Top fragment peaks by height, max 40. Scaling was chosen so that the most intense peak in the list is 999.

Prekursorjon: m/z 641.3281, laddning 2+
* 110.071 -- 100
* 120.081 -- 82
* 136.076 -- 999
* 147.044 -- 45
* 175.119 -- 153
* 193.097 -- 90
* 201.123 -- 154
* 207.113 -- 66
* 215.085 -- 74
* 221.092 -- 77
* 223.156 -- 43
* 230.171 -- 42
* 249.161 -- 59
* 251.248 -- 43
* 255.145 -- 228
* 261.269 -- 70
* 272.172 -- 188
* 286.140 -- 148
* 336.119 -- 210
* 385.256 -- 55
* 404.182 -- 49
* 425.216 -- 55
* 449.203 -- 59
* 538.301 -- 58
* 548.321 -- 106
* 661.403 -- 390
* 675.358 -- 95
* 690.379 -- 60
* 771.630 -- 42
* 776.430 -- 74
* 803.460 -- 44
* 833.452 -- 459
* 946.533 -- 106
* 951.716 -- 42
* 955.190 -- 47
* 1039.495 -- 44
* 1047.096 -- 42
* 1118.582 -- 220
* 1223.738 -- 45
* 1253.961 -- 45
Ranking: {"YGDIGDIYIPR": "very strong"}
Modifications: none
Molecular formula: C59H88N14O18
Calculated monoisotopic mass: 1280.6401 Da
Bonds covered: 10 of 10
Protein match: Splicing factor, arginine/serine-rich 2 (MGAL_10B030242, A0A8B6D9Q5)
Position in protein: 37-47
Labelled peaks: 136.076 imm(Y) | 833.452 y7+ | 661.403 y5+ | 255.145 y2-NH3+ | 1118.582 y10+ | 336.119 b3+ | 272.172 y2+ | 175.119 y1+ | 286.140 int(GDI) | 946.533 y8+ | 548.321 y4+ | 193.097 a2+ | 221.092 b2+ | 776.430 y6+ | 449.203 b4+ | 385.256 y3+

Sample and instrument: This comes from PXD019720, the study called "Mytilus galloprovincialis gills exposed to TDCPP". Sample from Mytilus galloprovincialis. The sample: run type: fraction series; material: gills; mixed conditions: control, solvent control (acetone) and TDCPP 10 µg/L at 7 and 28 days; extract: high pH reversed-phase peptide fraction; fraction: fraction 2. The proteins had been digested by trypsin. Instrument for these spectra: LTQ Orbitrap Elite.